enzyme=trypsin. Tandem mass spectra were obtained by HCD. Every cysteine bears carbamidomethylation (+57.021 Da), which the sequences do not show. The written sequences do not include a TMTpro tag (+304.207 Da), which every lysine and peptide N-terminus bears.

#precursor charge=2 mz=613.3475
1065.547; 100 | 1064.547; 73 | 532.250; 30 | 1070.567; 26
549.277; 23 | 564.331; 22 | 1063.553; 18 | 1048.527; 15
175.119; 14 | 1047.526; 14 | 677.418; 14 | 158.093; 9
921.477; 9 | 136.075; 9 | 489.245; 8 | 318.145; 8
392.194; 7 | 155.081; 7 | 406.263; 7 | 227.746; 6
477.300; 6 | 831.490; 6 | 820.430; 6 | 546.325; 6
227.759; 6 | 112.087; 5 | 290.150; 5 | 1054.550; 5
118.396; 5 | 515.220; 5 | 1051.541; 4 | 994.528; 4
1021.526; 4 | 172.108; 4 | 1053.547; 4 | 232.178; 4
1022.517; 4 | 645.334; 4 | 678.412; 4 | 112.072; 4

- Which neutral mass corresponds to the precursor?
  1224.680 Da, the result of (m/z minus 1.00728) times 2.

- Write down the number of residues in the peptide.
  Length: 9 residues.

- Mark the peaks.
  112.087: imm. R-NH3
136.075: imm. Y
158.093: y1-NH3
175.119: y1
318.145: PGY internal
406.263: b1
477.300: b2
532.250: y5-NH3
546.325: b3-H2O
549.277: y5
564.331: b3
645.334: y6-NH3
677.418: b4
820.430: y8
831.490: b6

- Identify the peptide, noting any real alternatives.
  TASLPGYGR
Probability: 99%

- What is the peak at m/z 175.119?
  The identity of the m/z 175.119 peak is y1: the last residue (R), charge 1+.